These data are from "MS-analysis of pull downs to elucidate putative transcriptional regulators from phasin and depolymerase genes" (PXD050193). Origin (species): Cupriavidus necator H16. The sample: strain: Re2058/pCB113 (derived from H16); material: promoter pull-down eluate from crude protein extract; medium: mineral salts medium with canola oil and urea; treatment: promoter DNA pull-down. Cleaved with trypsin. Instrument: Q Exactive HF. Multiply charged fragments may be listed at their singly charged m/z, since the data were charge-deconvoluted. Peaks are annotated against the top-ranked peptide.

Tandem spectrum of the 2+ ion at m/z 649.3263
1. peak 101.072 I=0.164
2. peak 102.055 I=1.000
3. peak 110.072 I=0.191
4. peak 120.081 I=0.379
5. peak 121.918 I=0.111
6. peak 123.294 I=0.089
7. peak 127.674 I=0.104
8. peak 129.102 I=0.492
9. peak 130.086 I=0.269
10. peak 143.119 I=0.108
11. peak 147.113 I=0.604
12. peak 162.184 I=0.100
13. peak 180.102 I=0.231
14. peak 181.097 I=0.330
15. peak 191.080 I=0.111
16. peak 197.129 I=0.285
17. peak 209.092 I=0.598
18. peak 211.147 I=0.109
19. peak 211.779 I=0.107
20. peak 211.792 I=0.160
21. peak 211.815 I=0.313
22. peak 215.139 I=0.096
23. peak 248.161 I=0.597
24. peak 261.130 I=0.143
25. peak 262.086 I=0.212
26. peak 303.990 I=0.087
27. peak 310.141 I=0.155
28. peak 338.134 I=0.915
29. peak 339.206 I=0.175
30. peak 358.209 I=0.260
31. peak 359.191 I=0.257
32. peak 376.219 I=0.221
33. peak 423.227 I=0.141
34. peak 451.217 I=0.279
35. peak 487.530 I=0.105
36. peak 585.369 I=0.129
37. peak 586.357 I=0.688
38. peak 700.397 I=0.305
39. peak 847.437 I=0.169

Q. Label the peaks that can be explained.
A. 102.055 -> E immonium | 338.134 -> b3+ | 586.357 -> y5+ | 147.113 -> y1+ | 209.092 -> b2+ | 248.161 -> y2+ | 129.102 -> y1-H2O+ | 181.097 -> a2+ | 700.397 -> y6+ | 451.217 -> b4+ | 130.086 -> y1-NH3+ | 358.209 -> y3-H2O+ | 359.191 -> y3-NH3+ | 376.219 -> y3+ | 262.086 -> int(M[Oxidation]N) | 847.437 -> y7+ | 101.072 -> Q immonium | 310.141 -> a3+ | 191.080 -> b2-H2O+

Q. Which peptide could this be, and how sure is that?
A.
1. [Gln->pyro-Glu]-QPELM[Oxidation]NPLQTK: 0.99

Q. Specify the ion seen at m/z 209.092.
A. The ion b2+ accounts for m/z 209.092: the first 2 residues (QP), charge 1+.